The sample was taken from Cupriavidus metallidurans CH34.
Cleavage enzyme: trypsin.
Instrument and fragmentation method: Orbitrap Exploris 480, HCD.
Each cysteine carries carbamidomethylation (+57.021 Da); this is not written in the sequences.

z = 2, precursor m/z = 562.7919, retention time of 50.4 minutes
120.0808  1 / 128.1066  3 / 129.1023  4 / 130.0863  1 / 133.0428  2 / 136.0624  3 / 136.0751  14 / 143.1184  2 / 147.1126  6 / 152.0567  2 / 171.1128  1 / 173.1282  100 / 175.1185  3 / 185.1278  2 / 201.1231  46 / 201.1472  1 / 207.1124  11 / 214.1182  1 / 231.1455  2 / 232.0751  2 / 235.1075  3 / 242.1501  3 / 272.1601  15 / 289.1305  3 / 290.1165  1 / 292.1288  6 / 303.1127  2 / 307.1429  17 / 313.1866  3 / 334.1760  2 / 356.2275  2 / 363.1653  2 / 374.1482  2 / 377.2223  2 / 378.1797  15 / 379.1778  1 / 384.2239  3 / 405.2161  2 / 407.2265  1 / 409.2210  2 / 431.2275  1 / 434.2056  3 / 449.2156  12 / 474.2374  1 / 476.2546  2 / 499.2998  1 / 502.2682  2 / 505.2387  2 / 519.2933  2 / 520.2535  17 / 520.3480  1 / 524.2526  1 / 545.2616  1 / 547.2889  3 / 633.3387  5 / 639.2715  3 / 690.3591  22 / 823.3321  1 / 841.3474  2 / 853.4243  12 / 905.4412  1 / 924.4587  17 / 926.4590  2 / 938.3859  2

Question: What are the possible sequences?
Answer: SIAYGIAAACK
Confidence in the match: almost certain, 99%
Close rivals: none close

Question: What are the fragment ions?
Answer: 129.1023 (y1-H2O) | 130.0863 (y1-NH3) | 133.0428 (Imm-C(cam)) | 136.0751 (Imm-Y) | 143.1184 (GI-CO internal) | 147.1126 (y1) | 171.1128 (GI internal) | 173.1282 (a2) | 185.1278 (IA internal) | 201.1231 (b2) | 207.1124 (AY-CO internal) | 214.1182 (AAA internal) | 232.0751 (AC internal) | 235.1075 (AY internal) | 242.1501 (GIA internal) | 272.1601 (b3) | 289.1305 (y2-H2O) | 290.1165 (y2-NH3) | 292.1288 (AYG internal) | 303.1127 (AAC internal) | 307.1429 (y2) | 313.1866 (GIAA internal) | 334.1760 (YGI internal) | 374.1482 (AAAC internal) | 378.1797 (y3) | 449.2156 (y4) | 474.2374 (b5-H2O) | 520.2535 (y5) | 633.3387 (y6) | 690.3591 (y7) | 853.4243 (y8) | 924.4587 (y9)